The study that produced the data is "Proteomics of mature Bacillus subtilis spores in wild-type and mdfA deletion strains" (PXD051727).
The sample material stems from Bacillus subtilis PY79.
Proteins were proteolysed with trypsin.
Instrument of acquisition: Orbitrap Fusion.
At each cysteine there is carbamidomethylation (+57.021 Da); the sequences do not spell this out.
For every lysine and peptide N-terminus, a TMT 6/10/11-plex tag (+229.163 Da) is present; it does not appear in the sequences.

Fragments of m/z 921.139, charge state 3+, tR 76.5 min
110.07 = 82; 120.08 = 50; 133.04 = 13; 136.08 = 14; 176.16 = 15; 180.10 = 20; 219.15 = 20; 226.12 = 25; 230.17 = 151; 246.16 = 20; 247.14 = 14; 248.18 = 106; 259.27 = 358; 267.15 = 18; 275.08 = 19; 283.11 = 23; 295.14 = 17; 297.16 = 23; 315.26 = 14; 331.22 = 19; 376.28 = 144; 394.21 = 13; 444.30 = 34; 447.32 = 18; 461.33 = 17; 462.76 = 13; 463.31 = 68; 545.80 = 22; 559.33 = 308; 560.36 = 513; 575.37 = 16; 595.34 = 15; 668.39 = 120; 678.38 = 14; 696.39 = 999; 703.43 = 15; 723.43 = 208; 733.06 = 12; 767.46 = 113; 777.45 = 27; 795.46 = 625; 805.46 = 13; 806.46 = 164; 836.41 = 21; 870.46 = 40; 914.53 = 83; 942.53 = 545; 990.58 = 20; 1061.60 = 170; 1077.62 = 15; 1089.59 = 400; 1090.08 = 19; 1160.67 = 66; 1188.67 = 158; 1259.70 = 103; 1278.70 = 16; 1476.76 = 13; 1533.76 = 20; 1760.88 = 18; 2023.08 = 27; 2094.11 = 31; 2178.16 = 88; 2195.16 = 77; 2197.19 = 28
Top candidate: TIDHVFFVACGGSSAIM(+15.99)YPSK
Certainty: secure
Formula: C119[13C]8H195N27[15N]2O35S2
Bonds covered: 15 of 20
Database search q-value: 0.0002
Protein match: Fructosamine deglycase FrlB (frlB, O32157)
Protein positions: 23-43
Organism: Bacillus subtilis
Neutral mass: 2760.395 Da
Order not shown by the fragments: C10-G11, G12-I16
Identified fragments: 376.28 = y(1), 463.31 = y(2), 560.36 = y(3), 723.43 = y(4), 870.46 = y(5), 331.22 = b(1), 444.30 = b(2), 559.33 = b(3), 696.39 = b(4), 795.46 = b(5), 942.53 = b(6), 1089.59 = b(7), 1188.67 = b(8), 1259.70 = b(9), 1476.76 = b(11), 806.46 = y(5)-64, 990.58 = y(7)-64, 1077.62 = y(8)-64, 1278.70 = y(11)-64, 678.38 = b(4)-18, 777.45 = b(5)-18, 462.76 = b(6)-18^2, 1760.88 = b(15)-18, 668.39 = a(4), 767.46 = a(5), 914.53 = a(6), 1061.60 = a(7), 1160.67 = a(8), 219.15 = VF-28 internal, 247.14 = VF internal, 267.15 = FF-28 internal, 275.08 = CGG internal, 295.14 = FF internal, 394.21 = VFF internal, 110.07 = immonium H, 120.08 = immonium F, 133.04 = immonium C(cam), 136.08 = immonium Y, 230.17 = whole tag